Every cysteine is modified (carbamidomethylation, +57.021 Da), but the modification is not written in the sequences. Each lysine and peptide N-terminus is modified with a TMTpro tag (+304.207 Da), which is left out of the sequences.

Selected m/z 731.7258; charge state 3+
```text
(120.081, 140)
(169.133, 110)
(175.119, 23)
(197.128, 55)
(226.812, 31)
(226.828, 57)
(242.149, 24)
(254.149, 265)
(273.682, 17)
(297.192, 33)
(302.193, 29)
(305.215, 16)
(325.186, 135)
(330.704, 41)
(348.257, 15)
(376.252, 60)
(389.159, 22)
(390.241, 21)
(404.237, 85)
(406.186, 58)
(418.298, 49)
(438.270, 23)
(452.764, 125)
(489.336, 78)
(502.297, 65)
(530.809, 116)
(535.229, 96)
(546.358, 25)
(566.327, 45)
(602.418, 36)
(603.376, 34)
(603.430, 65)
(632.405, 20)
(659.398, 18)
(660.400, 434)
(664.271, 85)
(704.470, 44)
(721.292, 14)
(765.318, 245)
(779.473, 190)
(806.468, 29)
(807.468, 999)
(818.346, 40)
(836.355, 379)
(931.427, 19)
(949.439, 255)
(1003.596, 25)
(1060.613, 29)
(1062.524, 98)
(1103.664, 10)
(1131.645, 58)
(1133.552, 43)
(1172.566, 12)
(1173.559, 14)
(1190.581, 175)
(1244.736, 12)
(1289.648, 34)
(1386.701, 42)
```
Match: ALGGGFPVGALLATEECAR
Confidence: 99%
Formula: C90[13C]7H158N24[15N]2O29S; Error: -1.3 ppm; Matched intensity: 82%; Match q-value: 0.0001
Ions assigned: 120.081 is Imm-F, 169.133 is PV-CO internal, 175.119 is y1, 197.128 is PV internal, 242.149 is GAL internal, 254.149 is PVG internal, 305.215 is tag ion, 325.186 is PVGA internal, 348.257 is a1, 376.252 is b1, 389.159 is y3-NH3, 406.186 is y3, 438.270 is PVGAL internal, 489.336 is b2, 535.229 is y4, 546.358 is b3, 603.376 is b4, 632.405 is a5, 660.400 is b5, 664.271 is y5, 765.318 is y6, 779.473 is a6, 807.468 is b6, 818.346 is y7-H2O, 836.355 is y7, 931.427 is y8-H2O, 949.439 is y8, 1003.596 is b8, 1060.613 is b9, 1062.524 is y9, 1131.645 is b10, 1133.552 is y10, 1172.566 is y11-H2O, 1173.559 is y11-NH3, 1190.581 is y11, 1244.736 is b11, 1289.648 is y12, 1386.701 is y13

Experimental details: The proteins had been digested by trypsin. Data were collected on Orbitrap Fusion Lumos.